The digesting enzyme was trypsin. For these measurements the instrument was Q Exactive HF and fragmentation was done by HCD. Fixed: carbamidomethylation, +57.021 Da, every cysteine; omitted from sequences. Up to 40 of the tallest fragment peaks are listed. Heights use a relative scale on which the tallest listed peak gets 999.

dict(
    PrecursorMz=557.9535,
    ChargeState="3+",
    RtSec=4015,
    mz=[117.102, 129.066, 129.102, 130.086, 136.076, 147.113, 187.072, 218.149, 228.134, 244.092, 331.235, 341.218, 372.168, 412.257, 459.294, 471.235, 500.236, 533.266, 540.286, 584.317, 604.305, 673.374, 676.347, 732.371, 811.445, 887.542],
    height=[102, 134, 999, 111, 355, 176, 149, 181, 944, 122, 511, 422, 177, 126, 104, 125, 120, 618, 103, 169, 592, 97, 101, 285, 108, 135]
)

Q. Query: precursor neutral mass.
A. 1670.839 Da, where the mass equals 3 times (m/z − 1.00728).

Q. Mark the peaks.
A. 129.102: y_1-H2O | 130.086: y_1-NH3 | 136.076: Y immonium | 147.113: y_1 | 228.134: internal VAG | 244.092: internal GEG | 341.218: internal IVAG | 372.168: b_3 | 471.235: b_4 | 533.266: y_5 | 584.317: b_5 | 604.305: y_6 | 732.371: y_8 | 811.445: b_8

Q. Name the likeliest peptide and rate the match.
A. YAHVIVAGEGAAGNNTK 99%

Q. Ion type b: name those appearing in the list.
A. b3, b4, b5 and b8.

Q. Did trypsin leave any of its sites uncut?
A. The peptide contains none.